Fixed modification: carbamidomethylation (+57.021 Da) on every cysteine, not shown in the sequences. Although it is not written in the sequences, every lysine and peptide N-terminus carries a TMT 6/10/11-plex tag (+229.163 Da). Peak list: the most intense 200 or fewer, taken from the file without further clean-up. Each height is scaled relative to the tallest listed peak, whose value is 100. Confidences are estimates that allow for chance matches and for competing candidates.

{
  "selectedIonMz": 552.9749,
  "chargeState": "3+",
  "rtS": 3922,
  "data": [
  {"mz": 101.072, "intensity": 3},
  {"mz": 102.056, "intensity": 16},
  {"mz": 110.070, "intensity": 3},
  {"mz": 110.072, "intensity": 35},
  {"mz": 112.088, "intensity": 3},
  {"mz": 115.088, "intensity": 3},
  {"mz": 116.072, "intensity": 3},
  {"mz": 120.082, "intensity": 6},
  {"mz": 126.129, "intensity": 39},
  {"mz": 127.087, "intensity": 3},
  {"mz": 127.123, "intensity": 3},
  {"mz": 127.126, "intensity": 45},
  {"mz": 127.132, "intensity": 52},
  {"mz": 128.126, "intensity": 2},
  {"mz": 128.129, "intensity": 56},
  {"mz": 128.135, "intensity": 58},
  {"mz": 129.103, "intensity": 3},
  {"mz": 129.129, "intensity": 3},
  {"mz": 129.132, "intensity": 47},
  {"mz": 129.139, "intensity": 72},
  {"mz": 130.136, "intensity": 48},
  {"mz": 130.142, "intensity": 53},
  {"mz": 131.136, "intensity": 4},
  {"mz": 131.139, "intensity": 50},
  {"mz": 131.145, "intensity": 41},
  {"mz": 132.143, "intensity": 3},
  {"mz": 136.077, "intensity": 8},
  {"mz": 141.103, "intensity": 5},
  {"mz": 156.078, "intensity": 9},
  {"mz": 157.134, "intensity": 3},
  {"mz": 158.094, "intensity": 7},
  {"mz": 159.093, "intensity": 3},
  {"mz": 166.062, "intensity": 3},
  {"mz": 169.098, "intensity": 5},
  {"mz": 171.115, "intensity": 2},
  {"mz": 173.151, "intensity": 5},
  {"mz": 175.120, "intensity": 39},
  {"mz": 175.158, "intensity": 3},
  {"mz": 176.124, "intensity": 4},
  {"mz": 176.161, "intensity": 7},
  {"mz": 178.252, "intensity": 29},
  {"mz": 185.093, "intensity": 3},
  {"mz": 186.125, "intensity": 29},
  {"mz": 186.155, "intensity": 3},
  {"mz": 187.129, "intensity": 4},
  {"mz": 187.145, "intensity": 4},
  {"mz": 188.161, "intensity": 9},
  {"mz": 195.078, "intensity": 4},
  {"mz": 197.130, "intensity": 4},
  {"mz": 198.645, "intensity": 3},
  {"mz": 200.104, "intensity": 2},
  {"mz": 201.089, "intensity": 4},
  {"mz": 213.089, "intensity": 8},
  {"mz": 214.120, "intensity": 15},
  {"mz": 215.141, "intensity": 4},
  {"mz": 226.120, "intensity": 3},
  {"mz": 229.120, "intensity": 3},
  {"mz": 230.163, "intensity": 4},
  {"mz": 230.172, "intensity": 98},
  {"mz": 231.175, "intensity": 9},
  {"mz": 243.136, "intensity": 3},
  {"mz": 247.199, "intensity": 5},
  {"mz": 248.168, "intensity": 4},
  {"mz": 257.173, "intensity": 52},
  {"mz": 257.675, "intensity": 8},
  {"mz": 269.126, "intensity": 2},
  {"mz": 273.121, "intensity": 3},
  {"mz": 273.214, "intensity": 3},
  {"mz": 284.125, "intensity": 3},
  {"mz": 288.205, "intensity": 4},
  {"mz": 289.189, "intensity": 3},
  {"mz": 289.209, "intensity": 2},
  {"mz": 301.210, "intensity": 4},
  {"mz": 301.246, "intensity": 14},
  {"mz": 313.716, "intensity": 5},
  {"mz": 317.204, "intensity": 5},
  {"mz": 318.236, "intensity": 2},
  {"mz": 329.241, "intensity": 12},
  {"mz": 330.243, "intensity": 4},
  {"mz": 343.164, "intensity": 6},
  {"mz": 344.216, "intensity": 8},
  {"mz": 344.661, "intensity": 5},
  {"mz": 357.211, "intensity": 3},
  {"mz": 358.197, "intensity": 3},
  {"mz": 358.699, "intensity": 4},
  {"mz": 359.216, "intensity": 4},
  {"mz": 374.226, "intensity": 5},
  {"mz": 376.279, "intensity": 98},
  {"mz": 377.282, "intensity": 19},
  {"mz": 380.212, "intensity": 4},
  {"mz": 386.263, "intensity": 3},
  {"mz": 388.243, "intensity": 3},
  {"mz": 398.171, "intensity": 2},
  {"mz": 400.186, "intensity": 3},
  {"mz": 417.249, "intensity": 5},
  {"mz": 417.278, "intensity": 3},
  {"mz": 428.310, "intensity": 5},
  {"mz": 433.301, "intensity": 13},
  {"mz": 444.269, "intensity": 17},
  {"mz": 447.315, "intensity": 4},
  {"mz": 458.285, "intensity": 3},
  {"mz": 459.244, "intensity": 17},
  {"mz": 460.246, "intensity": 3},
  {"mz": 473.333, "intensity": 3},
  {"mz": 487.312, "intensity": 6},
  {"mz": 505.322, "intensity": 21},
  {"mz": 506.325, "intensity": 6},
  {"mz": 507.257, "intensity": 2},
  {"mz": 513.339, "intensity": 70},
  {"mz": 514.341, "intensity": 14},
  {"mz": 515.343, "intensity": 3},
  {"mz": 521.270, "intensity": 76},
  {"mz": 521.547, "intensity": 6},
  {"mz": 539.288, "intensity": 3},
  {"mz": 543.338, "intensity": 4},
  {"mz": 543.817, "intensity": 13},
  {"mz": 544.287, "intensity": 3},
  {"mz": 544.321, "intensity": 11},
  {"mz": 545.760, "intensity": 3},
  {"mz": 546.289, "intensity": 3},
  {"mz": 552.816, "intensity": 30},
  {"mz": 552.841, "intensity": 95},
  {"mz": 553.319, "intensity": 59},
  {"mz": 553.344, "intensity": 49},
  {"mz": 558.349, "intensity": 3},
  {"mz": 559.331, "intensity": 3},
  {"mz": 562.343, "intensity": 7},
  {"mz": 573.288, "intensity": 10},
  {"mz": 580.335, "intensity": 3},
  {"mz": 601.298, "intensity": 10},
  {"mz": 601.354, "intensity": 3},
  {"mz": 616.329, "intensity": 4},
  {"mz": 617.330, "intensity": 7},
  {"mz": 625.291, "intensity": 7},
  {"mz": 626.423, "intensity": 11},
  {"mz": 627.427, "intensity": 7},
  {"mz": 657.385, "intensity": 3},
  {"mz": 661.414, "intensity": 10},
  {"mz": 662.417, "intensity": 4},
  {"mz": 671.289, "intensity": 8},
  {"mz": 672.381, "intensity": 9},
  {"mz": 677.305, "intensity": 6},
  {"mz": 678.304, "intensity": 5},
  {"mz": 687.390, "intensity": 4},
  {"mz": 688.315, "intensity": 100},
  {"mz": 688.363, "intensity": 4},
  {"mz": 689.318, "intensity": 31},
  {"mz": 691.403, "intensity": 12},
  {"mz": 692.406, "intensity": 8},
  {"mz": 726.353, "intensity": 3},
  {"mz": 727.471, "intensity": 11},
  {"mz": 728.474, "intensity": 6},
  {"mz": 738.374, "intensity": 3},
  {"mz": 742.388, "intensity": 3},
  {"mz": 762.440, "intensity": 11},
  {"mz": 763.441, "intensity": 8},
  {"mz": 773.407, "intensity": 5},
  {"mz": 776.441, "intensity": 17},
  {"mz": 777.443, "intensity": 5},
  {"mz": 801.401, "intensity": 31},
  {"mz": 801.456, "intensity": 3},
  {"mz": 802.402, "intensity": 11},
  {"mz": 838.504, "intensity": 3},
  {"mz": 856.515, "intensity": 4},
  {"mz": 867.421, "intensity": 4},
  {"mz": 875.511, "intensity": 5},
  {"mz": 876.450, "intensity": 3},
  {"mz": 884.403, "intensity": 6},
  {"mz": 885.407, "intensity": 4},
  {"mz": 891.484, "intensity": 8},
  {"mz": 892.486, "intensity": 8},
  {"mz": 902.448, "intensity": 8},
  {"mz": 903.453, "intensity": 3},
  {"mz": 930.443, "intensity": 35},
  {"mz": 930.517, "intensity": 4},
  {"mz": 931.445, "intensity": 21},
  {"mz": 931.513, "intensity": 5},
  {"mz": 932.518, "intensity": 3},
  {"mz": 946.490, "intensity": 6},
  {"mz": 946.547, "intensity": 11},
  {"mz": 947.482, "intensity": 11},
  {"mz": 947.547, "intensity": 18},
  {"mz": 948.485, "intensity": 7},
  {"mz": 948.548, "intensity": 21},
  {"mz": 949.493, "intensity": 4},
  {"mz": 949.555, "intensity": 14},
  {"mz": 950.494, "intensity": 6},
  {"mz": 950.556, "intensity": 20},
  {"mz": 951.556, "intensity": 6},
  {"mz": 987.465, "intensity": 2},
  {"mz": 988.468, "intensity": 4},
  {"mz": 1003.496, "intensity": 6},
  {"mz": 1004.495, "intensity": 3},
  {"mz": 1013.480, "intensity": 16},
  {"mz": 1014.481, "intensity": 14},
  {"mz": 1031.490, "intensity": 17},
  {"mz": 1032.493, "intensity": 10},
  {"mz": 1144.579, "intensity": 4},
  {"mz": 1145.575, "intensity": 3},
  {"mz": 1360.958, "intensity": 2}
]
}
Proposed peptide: NDNDLETIHK (very strong, 99%)
Elemental formula: C65[13C]8H119N17[15N]2O24
Theoretical neutral mass: 1655.8884 Da
Precursor mass error: +8.7 ppm
Cleavages seen: 9 of 9
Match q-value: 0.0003
Precursor neutral mass: 1655.903 Da
Termini: one end was not made by the enzyme
Order taken from the database: none
Peak identities: imm(E) (102.06), imm(H) (110.07), reporter ion (126.13), reporter ion (127.12), reporter ion (127.13), reporter ion (127.13), reporter ion (128.13), reporter ion (128.13), reporter ion (128.14), reporter ion (129.13), reporter ion (129.13), reporter ion (129.14), reporter ion (130.14), reporter ion (130.14), reporter ion (131.14), reporter ion (131.14), reporter ion (131.15), reporter ion 13C (132.14), whole tag (230.17), whole tag 13C (231.18), y2++ (257.17), y2++ 13C (257.68), y3++ (313.72), internal NDL (343.16), b1+ (344.22), y1+ (376.28), y1+ 13C (377.28), b2+ (459.24), b2+ 13C (460.25), y2+ (513.34), y2+ 13C (514.34), y2+ 13C2 (515.34), b3+ (573.29), y3+ (626.42), y3+ 13C (627.43), b4-NH3+ (671.29), b4+ (688.32), b4+ 13C (689.32), y4+ (727.47), y4+ 13C (728.47), a5+ (773.41), b5+ (801.40), b5+ 13C (802.40), y5-H2O+ (838.50), y5+ (856.52), a6+ (902.45), a6+ 13C (903.45), b6+ (930.44), b6+ 13C (931.45), a7+ (1003.50), a7+ 13C (1004.50), b7-H2O+ (1013.48), b7-H2O+ 13C (1014.48), b7+ (1031.49), b7+ 13C (1032.49), b8+ (1144.58), b8+ 13C (1145.58)

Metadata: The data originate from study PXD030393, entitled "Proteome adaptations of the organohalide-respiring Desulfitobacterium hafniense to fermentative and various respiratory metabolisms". The sample was taken from Desulfitobacterium hafniense DCB-2. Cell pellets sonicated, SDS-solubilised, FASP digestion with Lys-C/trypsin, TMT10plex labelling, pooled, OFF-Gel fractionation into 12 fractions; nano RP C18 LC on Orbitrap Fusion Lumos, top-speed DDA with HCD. Sample conditions: strain: DCB-2; material: cells; extract: OFF-Gel peptide fraction; fraction: 02. Digestion protease: trypsin. Acquisition: HCD on Orbitrap Fusion Lumos.